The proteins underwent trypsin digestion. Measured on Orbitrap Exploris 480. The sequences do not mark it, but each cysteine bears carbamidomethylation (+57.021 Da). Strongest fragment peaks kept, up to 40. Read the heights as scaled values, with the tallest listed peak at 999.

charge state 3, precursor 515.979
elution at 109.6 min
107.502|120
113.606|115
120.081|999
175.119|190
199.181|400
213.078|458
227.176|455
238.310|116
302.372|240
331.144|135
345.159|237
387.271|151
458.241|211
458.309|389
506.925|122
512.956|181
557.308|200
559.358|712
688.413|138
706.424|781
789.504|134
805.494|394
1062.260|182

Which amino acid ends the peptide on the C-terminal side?
Arginine (R).

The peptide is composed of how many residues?
Peptide length = 14 residues.

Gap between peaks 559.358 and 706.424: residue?
Between the peaks lies a gap of 147.066, matching phenylalanine (F), for which the residue mass is 147.068.

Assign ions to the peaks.
y1 175.119; y3 387.271; y4 458.309; y5 559.358; y6 706.424; y7 805.494; b2 227.176; b5 557.308; y6-H2O 688.413; a2 199.181; internal VAC 331.144; internal ACL 345.159; imm. F 120.081

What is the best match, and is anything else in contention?
LLVACLAVFTAVIR (99%)

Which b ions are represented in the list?
b2 and b5.

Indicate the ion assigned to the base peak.
The ion imm. F gives the peak at m/z 120.081; it corresponds to the immonium ion of phenylalanine.